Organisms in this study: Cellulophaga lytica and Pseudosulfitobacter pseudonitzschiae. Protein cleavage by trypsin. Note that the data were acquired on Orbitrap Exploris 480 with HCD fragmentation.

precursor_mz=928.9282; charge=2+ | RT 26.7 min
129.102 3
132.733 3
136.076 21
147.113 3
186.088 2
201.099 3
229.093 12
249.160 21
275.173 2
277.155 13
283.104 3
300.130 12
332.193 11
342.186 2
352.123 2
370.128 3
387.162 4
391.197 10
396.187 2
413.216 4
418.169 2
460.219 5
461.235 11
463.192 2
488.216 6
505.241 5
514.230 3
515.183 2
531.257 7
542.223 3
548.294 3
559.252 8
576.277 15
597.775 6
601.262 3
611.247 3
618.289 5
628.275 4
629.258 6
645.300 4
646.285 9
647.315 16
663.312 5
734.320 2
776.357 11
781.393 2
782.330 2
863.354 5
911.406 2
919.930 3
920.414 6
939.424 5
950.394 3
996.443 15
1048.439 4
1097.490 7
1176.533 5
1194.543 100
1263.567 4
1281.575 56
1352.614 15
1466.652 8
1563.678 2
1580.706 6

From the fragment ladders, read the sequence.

The precursor is at m/z 928.9282, its charge is 2+, and its neutral mass is 1855.842 Da.

The y-ion series, read from the C-terminus, with a start of 19.018 (water plus a proton):
y1 147.113: +128.095 = K
y2 275.173: +128.060 = Q
y3 332.193: +57.020 = G
y4 461.235: +129.042 = E
y5 647.315: +186.080 = W
y6 776.357: +129.042 = E
y7 939.424: +163.067 = Y
y8 996.443: +57.019 = G
y9 1097.490: +101.047 = T
y10 1194.543: +97.053 = P
y11 1281.575: +87.032 = S
y12 1352.614: +71.039 = A
y13 1466.652: +114.038 = N
y14 1580.706: +114.054 = N
MH+ minus the last y ion: 276.14 = tentatively L/I + Y, order unknown

b ladder (N-terminus first), start = proton (1.007):
b2 277.155: +276.148 = tentatively L/I + Y, order unknown
b3 391.197: +114.042 = N
b4 505.241: +114.044 = N
b5 576.277: +71.036 = A
b6 663.312: +87.035 = S

Result: [276.148 Da]NNASPTGYEWEGQK, incomplete where a mass is shown.

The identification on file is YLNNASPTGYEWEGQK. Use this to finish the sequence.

276.148 Da is YL, whose residues add up to 276.147.
The whole peptide comes to 1855.838 Da, against 1855.842 measured.

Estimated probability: 0.99
Fragment ions: y1 = 147.113; y2 = 275.173; y3 = 332.193; y4 = 461.235; y5 = 647.315; y6 = 776.357; y7 = 939.424; y8 = 996.443; y9 = 1097.490; y10 = 1194.543; y10++ = 597.775; y11 = 1281.575; y12 = 1352.614; y13 = 1466.652; y14 = 1580.706; b2 = 277.155; b3 = 391.197; b4 = 505.241; b5 = 576.277; b6 = 663.312; y1-H2O = 129.102; y10-H2O = 1176.533; y11-H2O = 1263.567; y14-NH3 = 1563.678; b4-NH3 = 488.216; b5-NH3 = 559.252; b6-H2O = 645.300; b6-NH3 = 646.285; a2 = 249.160; parent-H2O++ = 919.930; parent-NH3++ = 920.414; internal NA = 186.088; internal NN-CO = 201.099; internal NN = 229.093; internal NNA = 300.130; internal NNAS = 387.162; internal LNNA = 413.216; internal PTGYEW = 734.320; Imm-Y = 136.076